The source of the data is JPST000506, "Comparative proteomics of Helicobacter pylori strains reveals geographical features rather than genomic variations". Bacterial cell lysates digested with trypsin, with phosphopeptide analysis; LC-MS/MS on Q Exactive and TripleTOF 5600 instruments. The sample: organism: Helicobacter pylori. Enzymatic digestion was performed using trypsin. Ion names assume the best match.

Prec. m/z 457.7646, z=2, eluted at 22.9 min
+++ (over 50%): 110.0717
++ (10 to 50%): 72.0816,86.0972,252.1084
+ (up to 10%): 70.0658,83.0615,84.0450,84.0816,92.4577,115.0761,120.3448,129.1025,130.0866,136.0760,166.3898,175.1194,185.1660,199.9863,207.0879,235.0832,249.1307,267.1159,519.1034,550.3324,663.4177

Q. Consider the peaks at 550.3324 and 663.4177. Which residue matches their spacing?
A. The gap equals 113.0853 and corresponds to leucine or isoleucine (L/I), which has a residue mass of 113.0841.

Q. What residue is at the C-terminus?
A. Arginine (R).

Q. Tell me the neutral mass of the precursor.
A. 913.515 Da; that is (m/z − 1.00728) times 2.

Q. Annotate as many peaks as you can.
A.
- 175.1194: y1 +R
- 550.3324: y4 +LYV
- 663.4177: y5 +I
- 252.1084: b2 +HN
- 235.0832: b2-NH3
- 72.0816: immonium V
- 86.0972: immonium L/I
- 110.0717: immonium H
- 136.0760: immonium Y

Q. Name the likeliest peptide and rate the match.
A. HNILYVR
ID confidence: 0.85
Alternatives: something else (0.15)

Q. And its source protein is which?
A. COG3014 family protein (HG562_00110, A0AAE7PKV9, Helicobacter pylori), residues 458 to 464; it is shared, with other genes numbering 28.

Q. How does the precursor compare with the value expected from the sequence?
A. Calculated m/z: 457.7640; error: +1.4 ppm.

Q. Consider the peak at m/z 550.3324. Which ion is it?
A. Identity of m/z 550.3324: y4 - the last 4 residues (LYVR), charge 1+.